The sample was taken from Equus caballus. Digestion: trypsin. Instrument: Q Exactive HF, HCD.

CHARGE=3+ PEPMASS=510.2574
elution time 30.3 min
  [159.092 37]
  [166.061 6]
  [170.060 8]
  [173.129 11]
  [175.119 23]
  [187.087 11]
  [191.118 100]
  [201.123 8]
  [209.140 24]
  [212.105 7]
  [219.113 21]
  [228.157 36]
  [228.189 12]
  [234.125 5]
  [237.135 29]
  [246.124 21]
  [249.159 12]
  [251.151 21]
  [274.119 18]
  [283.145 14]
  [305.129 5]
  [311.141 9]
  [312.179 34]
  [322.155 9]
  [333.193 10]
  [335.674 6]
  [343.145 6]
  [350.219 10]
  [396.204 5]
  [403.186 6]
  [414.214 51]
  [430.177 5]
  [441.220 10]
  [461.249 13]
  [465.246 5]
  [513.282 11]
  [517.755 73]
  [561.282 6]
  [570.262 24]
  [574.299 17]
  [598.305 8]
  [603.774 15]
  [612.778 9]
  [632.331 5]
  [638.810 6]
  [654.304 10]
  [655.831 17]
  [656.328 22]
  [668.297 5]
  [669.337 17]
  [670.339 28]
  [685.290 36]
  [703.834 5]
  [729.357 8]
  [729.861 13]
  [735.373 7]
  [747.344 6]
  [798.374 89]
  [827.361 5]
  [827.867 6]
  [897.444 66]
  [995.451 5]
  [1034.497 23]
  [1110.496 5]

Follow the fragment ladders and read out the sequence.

The 3+ precursor at m/z 510.2574 corresponds to a neutral mass of 1527.750 Da.

y-ion series, C-terminus onward, starting at 19.018 (water plus a proton):
y1 175.119: +156.101 = R
y2 312.179: +137.060 = H
y3 441.220: +129.041 = E
y4 570.262: +129.042 = E
y5 685.290: +115.028 = D
y6 798.374: +113.084 = L/I
y7 897.444: +99.070 = V
y8 1034.497: +137.053 = H
Step from the last y ion to MH+: 494.26 = an unread stretch

Together the steps give [494.26]HVLDEEHR, with each open stretch written as its mass. L = Leu or Ile.

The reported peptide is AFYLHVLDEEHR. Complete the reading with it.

494.26 Da is AFYL, whose residues add up to 494.253.
Its calculated mass is 1527.747 Da, and the precursor gives 1527.750.

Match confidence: 99%
Peak assignments: 175.12 y1 | 191.12 a2 | 209.14 int. HV-CO | 212.11 y3-H2O(2+) | 219.11 b2 | 237.14 int. HV | 251.15 int. LH | 283.15 int. FY-CO | 311.14 int. FY | 312.18 y2 | 343.15 y5(2+) | 350.22 int. LHV | 414.21 int. YLH | 441.22 y3 | 465.25 int. HVLD | 513.28 int. YLHV | 517.76 y8(2+) | 561.28 int. FYLH | 570.26 y4 | 574.30 y9(2+) | 655.83 y10(2+) | 656.33 y10(2+) 13C | 685.29 y5 | 729.36 y11(2+) | 729.86 y11(2+) 13C | 798.37 y6 | 897.44 y7 | 1034.50 y8